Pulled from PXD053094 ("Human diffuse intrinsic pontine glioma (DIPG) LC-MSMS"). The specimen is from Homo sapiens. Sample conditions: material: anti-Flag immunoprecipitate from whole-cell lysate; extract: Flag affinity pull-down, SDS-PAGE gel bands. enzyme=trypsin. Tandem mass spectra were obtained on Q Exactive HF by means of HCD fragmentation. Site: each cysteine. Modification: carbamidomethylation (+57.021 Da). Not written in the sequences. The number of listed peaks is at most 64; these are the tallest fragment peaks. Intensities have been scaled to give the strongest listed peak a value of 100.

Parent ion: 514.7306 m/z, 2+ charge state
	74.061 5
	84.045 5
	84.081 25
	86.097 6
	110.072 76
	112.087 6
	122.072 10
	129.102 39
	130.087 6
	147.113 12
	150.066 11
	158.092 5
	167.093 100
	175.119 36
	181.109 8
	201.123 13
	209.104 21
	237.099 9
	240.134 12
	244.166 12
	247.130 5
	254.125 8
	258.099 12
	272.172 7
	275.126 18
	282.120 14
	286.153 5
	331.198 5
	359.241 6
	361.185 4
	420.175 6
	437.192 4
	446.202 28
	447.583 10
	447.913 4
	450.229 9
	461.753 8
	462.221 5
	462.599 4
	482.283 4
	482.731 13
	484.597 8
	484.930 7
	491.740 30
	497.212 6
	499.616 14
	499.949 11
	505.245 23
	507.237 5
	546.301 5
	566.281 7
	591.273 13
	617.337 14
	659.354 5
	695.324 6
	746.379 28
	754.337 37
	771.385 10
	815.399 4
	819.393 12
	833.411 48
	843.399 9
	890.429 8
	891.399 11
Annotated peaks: imm. H (110.072), y6 (754.337), y1 (175.119), y7 2+ (446.202), b2 (275.126), y5 (591.273), y7 (891.399), imm. R-NH3 (112.087), b3-H2O (420.175), imm. T (74.061), imm. E-H2O (84.045), y1-NH3 (158.092), a2 (247.130), y2-H2O (286.153), y3 (361.185), y7-H2O 2+ (437.192)
Call: HHYTEGER
Confidence in the match: 0.99
Mods: none
Molecular formula: C43H61N15O15
Theoretical neutral mass: 1027.4472 Da
Precursor error: -0.5 ppm
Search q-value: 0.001
Protein match: Ubiquitin carboxyl-terminal hydrolase 42 (USP42, Q9H9J4)
Location: 1035-1042
Taxon: Homo sapiens
Order not shown by the fragments: T4-E5, G6-E7